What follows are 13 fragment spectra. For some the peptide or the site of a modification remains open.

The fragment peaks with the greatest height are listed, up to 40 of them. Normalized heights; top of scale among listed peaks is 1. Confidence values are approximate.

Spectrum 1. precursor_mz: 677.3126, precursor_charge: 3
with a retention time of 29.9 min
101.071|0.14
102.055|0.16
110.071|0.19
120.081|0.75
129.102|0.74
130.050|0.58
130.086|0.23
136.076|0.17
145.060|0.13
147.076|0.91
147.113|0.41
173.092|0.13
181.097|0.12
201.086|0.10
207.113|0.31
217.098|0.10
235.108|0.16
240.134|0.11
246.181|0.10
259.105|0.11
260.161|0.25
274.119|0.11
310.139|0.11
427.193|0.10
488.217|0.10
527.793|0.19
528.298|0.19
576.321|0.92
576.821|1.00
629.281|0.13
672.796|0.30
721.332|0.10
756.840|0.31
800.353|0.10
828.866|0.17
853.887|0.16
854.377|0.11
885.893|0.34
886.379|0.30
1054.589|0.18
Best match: M[+15.9949]PKDERPGQSDSPASGNLQ (50%); else MPKDERP[+15.9949]GQSDSPASGNLQ (45%)
Ion assignments (top candidate): y1 +Q 147.076, y2 +L 260.161, b4 488.217, b11++ 629.281, b12++ +S 672.796, b14++ +PA 756.840, b15++ +S 800.353, b16++ +G 828.866, b17++ +N 885.893, y1-NH3 130.050, b2-CH4SO 181.097, b7-NH3++ 427.193, a2 217.098, int(SGN) 259.105, Q immonium 101.071, E immonium 102.055

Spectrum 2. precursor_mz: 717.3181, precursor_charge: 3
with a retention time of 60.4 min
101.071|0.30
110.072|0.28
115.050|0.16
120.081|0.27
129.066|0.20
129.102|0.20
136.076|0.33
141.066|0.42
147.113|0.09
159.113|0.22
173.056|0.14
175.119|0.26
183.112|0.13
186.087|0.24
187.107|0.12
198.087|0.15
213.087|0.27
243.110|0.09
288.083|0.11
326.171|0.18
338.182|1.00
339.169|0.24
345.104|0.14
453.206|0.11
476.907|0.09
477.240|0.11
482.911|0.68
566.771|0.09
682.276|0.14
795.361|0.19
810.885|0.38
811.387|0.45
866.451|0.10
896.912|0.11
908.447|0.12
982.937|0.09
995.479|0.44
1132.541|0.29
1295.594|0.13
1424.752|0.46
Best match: GGAGN[+0.9840]GDPDLYHSLINDDYR (98%)
Order not fixed by the main ion series: G6-D7, P8-L10, N16-D17
Ion assignments: y1 +R 175.119, y2 +Y 338.182, y3 +D 453.206, y5 +ND 682.276, y6 +I 795.361, y7 +L 908.447, y8 +S 995.479, y9 +H 1132.541, y9++ 566.771, y10 +Y 1295.594, y13++ +PDL 810.885, y15++ +GD 896.912, y17++ +GN[+0.9840] 982.937, b2 +GG 115.050, b3 +A 186.087, b4 +G 243.110, int(GA-CO) 101.071, int(GA) 129.066, int(GN[+0.9840]) 173.056, int(DP) 213.087, int(N[+0.9840]GD) 288.083, int(PDL) 326.171, int(NDD) 345.104, H immonium 110.072, Y immonium 136.076, y13++ iso1 811.387

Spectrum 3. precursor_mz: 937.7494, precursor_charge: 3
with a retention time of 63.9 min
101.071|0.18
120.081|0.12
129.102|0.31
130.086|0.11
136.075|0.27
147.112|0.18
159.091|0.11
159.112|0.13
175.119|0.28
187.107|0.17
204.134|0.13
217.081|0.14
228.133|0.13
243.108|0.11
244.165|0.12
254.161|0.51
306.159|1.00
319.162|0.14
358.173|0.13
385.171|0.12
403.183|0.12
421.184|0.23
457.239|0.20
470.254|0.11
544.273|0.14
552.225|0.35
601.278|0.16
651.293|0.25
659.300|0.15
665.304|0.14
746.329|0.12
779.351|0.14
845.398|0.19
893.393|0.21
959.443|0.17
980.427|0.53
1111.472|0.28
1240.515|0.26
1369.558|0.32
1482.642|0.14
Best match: KNDVSN[+0.9840]SVNNQQIEEMSNQVMDMR (98%)
Order not fixed by the main ion series: K1-D3, N10-Q11
Ion assignments: y1 +R 175.119, y2 +M 306.159, y3 +D 421.184, y4 +M 552.225, y5 +V 651.293, y6 +Q 779.351, y7 +N 893.393, y8 +S 980.427, y9 +M 1111.472, y10 +E 1240.515, y11 +E 1369.558, y12 +I 1482.642, b3 +KND 358.173, b4 +V 457.239, b5 +S 544.273, b6 +N[+0.9840] 659.300, b7 +S 746.329, b8 +V 845.398, b9 +N 959.443, b11++ +NQ 601.278, b12++ +Q 665.304, int(VS-CO) 159.112, int(VS) 187.107, int(QV) 228.133, int(NQ) 243.108, Q immonium 101.071

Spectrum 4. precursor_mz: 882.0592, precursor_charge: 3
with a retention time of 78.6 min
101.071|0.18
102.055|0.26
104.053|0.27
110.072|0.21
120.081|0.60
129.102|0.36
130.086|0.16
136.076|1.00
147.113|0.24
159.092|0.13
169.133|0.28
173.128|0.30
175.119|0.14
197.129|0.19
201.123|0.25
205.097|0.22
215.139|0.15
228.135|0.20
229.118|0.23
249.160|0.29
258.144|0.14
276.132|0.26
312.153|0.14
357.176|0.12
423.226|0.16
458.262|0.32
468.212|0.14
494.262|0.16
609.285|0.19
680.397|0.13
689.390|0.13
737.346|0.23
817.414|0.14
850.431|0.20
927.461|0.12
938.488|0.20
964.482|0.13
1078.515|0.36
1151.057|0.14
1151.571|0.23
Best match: LYN[+0.9840]GHNNEYTEMVNNLQDAFEK (50%); else LYNGHNN[+0.9840]EYTEMVNNLQDAFEK (10%); else LYNGHN[+0.9840]NEYTEMVNNLQDAFEK (10%)
Ion assignments (top candidate): y1 +K 147.113, y3 +FE 423.226, y4 +A 494.262, y5 +D 609.285, y6 +Q 737.346, y7 +L 850.431, y8 +N 964.482, y9 +N 1078.515, y1-H2O 129.102, y1-NH3 130.086, y2-H2O 258.144, a2 249.160, int(NL) 228.135, int(LQD) 357.176, Q immonium 101.071, E immonium 102.055, M immonium 104.053, H immonium 110.072, F immonium 120.081, Y immonium 136.076

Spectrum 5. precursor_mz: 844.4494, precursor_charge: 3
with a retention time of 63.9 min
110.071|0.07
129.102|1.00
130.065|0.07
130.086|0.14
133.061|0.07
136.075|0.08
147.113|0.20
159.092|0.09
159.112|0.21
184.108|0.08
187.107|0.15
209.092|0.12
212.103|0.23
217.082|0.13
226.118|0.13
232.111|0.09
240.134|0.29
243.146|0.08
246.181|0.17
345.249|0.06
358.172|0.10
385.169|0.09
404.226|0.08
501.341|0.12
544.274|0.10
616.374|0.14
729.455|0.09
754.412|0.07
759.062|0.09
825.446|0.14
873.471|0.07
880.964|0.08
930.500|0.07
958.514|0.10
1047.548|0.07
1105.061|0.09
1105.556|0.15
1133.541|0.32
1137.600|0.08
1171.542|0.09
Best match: EKPNFGLSGALTEDTNKLN[+0.9840]GVVVK (90%)
Order not fixed by the main ion series: E1-K2, P3-F5, G6-L7, S8-K17, G20-V21
Ion assignments: y1 +K 147.113, y2 +V 246.181, y3 +V 345.249, y5 +GV 501.341, y6 +N[+0.9840] 616.374, y7 +L 729.455, y17++ 873.471, y19++ +GL 958.514, y22++ +PNF 1137.600, y1-H2O 129.102, y1-NH3 130.086, b2-H2O 240.134, b4-H2O++ 226.118

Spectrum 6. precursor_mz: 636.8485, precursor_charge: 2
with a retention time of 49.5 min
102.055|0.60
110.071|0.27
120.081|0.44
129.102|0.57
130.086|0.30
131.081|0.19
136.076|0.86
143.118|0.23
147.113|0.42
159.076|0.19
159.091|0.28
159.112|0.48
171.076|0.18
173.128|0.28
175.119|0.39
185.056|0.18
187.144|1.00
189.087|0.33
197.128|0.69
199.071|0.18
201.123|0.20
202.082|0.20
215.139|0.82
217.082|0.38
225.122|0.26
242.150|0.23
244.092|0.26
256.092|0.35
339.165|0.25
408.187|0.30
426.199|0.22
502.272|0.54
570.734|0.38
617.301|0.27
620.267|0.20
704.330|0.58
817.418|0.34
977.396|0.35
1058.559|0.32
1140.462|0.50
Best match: TIAGLLSN[+0.9840]GAAQR (99%)
Order not fixed by the main ion series: T1-I2, A3-L5, G9-Q12
Ion assignments: y1 +R 175.119, y5 502.272, y6 +N[+0.9840] 617.301, y7 +S 704.330, y8 +L 817.418, y11 +AGL 1058.559, b2 +TI 215.139, b2-H2O 197.128, a2 187.144, int(IAG) 242.150, int(N[+0.9840]GA) 244.092

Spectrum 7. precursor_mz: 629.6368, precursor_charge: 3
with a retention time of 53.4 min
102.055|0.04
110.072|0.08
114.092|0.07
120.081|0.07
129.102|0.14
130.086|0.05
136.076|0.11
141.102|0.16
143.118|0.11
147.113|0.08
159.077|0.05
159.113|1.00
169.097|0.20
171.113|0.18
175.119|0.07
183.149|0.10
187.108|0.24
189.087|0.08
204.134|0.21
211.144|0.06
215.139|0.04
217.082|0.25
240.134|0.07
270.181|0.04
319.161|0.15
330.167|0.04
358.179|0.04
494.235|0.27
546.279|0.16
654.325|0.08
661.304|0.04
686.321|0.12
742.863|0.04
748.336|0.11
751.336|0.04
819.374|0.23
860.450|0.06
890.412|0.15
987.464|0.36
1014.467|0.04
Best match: ANASGLSGGEDYKAM[+15.9949]RNK selected as M+2 (60%)
Ion assignments: y1 +K 147.113, y12++ 686.321, y13++ +L 742.863, b14++ 661.304, y1-H2O 129.102, y1-NH3 130.086, y4-H2O 546.279, y12-CH4SO++ 654.325, E immonium 102.055, Y immonium 136.076

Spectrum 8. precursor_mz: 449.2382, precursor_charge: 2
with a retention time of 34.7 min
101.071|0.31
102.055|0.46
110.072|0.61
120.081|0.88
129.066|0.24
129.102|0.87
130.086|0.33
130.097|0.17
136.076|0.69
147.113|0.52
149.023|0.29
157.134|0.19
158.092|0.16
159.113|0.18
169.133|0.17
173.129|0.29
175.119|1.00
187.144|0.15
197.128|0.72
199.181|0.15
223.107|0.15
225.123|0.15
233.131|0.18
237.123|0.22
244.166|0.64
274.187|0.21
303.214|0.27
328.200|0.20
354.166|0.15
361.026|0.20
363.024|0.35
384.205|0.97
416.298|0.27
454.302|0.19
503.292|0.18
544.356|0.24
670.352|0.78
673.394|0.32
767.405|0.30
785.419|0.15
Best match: GGDDVPLPK (45%); else EQADPLPK (35%)
Ion assignments (top candidate): y1 +K 147.113, y2 +P 244.166, y4 +PL 454.302, y1-H2O 129.102, y1-NH3 130.086

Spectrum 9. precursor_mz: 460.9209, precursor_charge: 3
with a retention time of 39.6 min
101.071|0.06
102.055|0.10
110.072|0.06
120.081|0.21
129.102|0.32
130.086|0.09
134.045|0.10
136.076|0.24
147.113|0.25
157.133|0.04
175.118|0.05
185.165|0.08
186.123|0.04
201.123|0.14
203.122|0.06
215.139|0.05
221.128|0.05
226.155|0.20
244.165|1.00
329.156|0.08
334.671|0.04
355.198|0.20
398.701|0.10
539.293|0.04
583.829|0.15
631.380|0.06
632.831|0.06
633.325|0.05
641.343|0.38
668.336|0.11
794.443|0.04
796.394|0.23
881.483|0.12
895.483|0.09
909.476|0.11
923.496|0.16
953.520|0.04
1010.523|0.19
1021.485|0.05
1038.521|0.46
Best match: LAKMSGLAFDTPK selected as M+2 (75%)
Ion assignments: y1 +K 147.113, y2 +P 244.165, y12++ 633.325, y1-H2O 129.102, y1-NH3 130.086, y2-H2O 226.155, a2 157.133, F immonium 120.081

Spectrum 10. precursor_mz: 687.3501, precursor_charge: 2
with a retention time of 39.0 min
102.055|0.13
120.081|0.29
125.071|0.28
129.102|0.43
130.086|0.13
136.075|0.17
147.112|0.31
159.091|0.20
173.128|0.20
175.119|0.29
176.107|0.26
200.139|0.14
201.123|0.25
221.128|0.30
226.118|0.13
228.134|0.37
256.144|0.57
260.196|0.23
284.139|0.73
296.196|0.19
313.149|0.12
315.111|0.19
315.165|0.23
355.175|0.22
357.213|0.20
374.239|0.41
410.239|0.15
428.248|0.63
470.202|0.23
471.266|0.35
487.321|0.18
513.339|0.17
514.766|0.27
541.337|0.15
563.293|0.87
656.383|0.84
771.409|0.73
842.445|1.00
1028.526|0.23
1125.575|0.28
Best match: FTPWAN[+0.9840]GKPAQR (99%)
Order not fixed by the main ion series: F1-T2, G7-K8, P9-Q11
Ion assignments: y1 +R 175.119, y4 +PAQ 471.266, y6 +GK 656.383, y7 +N[+0.9840] 771.409, y8 +A 842.445, y9 +W 1028.526, y9++ 514.766, y10 +P 1125.575, y10++ 563.293, a2 221.128, int(PW-CO) 256.144, int(PW) 284.139, int(PWA) 355.175, int(PWAN[+0.9840]) 470.202, F immonium 120.081, W immonium 159.091

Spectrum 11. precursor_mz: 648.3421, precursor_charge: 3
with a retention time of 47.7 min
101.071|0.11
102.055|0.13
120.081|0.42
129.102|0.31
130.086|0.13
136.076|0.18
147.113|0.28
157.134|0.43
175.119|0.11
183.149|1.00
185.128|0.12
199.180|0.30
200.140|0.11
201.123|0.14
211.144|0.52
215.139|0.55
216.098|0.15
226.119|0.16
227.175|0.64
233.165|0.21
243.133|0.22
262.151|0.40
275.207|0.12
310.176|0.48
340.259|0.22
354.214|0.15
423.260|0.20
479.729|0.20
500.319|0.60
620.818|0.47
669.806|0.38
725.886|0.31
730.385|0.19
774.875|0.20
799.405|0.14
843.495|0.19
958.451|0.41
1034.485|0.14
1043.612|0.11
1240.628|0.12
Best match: AIPLPLPSEKS[+79.9663]PQKDSR (90%)
Order not fixed by the main ion series: A1-I2, P3-L4, P5-L6, P7-S11, P12-D15
Ion assignments: y1 +R 175.119, y2 +S 262.151, y6 730.385, y11++ 669.806, y13++ +PL 774.875, b2 +AI 185.128, y7-H3PO4 799.405, y11-H3PO4 1240.628, y11-H3PO4++ 620.818, y13-H3PO4++ 725.886, a2 157.134, int(PQK) 354.214, Q immonium 101.071, E immonium 102.055

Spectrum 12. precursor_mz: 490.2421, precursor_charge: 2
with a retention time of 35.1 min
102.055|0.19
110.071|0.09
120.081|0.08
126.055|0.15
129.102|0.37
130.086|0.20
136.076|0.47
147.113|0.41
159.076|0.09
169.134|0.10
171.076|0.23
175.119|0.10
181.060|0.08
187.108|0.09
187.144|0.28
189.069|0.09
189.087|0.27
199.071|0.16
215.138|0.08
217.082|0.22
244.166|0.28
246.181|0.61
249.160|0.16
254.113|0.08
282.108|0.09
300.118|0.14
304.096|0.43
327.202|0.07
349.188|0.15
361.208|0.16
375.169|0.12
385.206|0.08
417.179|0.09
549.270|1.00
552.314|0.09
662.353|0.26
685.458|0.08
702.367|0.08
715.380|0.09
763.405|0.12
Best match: ESTLGMDVK (99%)
Order not fixed by the main ion series: E1-S2, G5-M6
Ion assignments: y1 +K 147.113, y2 +V 246.181, y3 +D 361.208, y5 +GM 549.270, y6 +L 662.353, y7 +T 763.405, b2 +ES 217.082, y1-H2O 129.102, y1-NH3 130.086, b2-H2O 199.071, b3-H2O 300.118, a1 102.055, a2 189.087, int(TL-CO) 187.144, int(GM) 189.069, int(TL) 215.138, int(GMD) 304.096, int(LGMD) 417.179

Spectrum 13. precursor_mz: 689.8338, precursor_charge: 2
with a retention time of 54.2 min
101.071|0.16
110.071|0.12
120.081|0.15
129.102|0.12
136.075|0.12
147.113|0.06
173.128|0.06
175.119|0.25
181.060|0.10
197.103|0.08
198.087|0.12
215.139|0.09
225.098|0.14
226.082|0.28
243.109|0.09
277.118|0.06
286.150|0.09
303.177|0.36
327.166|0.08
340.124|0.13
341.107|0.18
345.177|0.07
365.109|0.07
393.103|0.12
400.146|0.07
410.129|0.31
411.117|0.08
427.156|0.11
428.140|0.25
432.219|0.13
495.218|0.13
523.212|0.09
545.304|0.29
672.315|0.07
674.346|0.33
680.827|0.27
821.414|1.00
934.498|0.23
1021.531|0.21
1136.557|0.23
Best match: QNN[+0.9840]SIFELEQR (99%)
Order not fixed by the main ion series: Q1-N2
Ion assignments: y1 +R 175.119, y2 +Q 303.177, y3 +E 432.219, y4 +L 545.304, y5 +E 674.346, y6 +F 821.414, y7 +I 934.498, y8 +S 1021.531, y9 +N[+0.9840] 1136.557, b2 +QN 243.109, y2-NH3 286.150, b2-H2O 225.098, b2-NH3 226.082, b3-H2O 340.124, b3-NH3 341.107, b4-H2O 427.156, b4-NH3 428.140, a1 101.071, precursor-H2O++ 680.827, int(FE) 277.118, F immonium 120.081

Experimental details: In terms of species, the sample is from Drosophila melanogaster. The protein sample was treated with trypsin for digestion. Note that the data were acquired on Q Exactive with HCD fragmentation.